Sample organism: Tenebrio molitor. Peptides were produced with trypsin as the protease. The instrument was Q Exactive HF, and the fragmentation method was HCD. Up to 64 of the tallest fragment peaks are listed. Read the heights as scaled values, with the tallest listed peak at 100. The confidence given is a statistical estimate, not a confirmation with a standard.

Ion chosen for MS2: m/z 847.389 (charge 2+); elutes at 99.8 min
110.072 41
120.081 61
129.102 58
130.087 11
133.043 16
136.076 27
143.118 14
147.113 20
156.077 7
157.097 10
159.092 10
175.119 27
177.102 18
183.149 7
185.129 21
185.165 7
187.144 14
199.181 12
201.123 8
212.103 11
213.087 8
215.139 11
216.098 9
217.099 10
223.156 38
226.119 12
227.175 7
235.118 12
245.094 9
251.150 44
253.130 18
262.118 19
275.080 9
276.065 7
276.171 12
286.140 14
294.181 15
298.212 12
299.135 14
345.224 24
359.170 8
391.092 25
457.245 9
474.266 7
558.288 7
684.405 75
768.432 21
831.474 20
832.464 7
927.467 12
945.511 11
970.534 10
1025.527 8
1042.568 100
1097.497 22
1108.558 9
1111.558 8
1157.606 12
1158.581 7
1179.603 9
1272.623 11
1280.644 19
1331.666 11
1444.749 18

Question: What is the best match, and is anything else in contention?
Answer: FNC(cam)DDPNFPLEGLR
Estimated probability: 99%

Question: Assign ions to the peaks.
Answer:
- imm(F), 120.081
- imm(C(cam)), 133.043
- y1, 175.119
- b2-NH3, 245.094
- b2, 262.118
- y3, 345.224
- PNF internal, 359.170
- C(cam)DD internal, 391.092
- y4-NH3, 457.245
- y4, 474.266
- y6, 684.405
- y7, 831.474
- y8, 945.511
- y9, 1042.568
- y10, 1157.606
- y11, 1272.623
Probably co-isolated: HLLGYSQQPLTYFK [z=2] - y1 147.113, b2 251.150, y2 294.181, y4 558.288, y6 768.432, b8 927.467, y11 1331.666, y12 1444.749